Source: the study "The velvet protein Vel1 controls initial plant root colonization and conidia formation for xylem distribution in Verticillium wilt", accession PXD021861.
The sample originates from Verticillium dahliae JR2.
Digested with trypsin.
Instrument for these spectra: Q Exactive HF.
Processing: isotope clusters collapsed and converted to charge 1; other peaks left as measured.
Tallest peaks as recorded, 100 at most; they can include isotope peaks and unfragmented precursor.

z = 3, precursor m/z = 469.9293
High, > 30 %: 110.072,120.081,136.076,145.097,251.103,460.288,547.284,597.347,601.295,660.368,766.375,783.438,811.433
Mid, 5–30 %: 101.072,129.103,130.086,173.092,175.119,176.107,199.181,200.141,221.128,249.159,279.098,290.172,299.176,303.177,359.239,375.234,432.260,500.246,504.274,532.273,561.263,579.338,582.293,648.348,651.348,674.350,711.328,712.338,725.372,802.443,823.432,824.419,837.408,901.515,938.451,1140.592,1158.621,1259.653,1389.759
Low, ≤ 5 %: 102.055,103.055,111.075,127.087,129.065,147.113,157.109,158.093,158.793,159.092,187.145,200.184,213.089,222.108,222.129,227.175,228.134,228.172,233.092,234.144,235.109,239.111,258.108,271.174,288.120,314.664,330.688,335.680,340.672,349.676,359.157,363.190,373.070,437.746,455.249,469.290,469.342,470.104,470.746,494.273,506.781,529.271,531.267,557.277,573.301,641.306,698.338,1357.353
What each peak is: 175.12 -> y1, 359.24 -> y3, 460.29 -> y4, 597.35 -> y5, 299.18 -> y5^2, 500.25 -> b4, 601.30 -> b5, 698.34 -> b6, 349.68 -> b6^2, 811.43 -> b7, 157.11 -> y1-H2O, 158.09 -> y1-NH3, 271.17 -> y2-NH3, 579.34 -> y5-H2O, 290.17 -> y5-H2O^2, 340.67 -> b6-H2O^2, 573.30 -> a5, 783.44 -> a7, 110.07 -> immonium H, 111.08 -> immonium H 13C
ID: IDRDTPLHTAIR
Confidence in the match: very strong, 99%
Mods: none
Elemental formula: C60H102N20O19
Mass error: +2.2 ppm
Explained intensity: 28%
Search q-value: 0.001
Species: Verticillium dahliae
Precursor neutral mass: 1406.766 Da